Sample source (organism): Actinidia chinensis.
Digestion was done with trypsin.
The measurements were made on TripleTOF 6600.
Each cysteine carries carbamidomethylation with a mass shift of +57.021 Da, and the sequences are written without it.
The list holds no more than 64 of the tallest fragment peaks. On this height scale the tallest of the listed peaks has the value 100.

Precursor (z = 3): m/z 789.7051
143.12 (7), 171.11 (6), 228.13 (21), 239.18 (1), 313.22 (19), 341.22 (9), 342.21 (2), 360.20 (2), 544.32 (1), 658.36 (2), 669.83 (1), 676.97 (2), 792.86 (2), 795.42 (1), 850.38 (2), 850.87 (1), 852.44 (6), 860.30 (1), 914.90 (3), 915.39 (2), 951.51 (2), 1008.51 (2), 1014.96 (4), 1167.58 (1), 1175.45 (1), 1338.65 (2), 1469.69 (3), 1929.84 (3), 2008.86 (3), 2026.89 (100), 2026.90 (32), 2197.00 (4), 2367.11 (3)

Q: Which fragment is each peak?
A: a(2) = 143.12, b(2) = 171.11, b(3) = 228.13, a(4) = 313.22, b(4) = 341.22, y(4) = 360.20, y(6) = 544.32, y(7) = 658.36, y(14)++ = 669.83, y(16)++ = 792.86, y(8) = 795.42, y(17)++ = 850.38, y(9) = 852.44, y(18)++ = 914.90, y(10) = 951.51, y(12) = 1167.58, y(14) = 1338.65, y(15) = 1469.69, y(19) = 1929.84, y(20)-H2O = 2008.86, y(20) = 2026.89, y(22) = 2197.00, p = 2367.11

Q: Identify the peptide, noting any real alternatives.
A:
- AVGLPTEDDMGNSEVGHNALGAGR (confidence 99%)

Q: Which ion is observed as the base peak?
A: The peak at m/z 2026.89 comes from y(20), that is, the last 20 residues (PTEDDMGNSEVGHNALGAGR), charge 1+.

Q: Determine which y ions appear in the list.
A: y4, y6, y7, y8, y9, y10, y12, y14, y15, y16, y17, y18, y19, y20 and y22.

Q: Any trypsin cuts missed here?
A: No.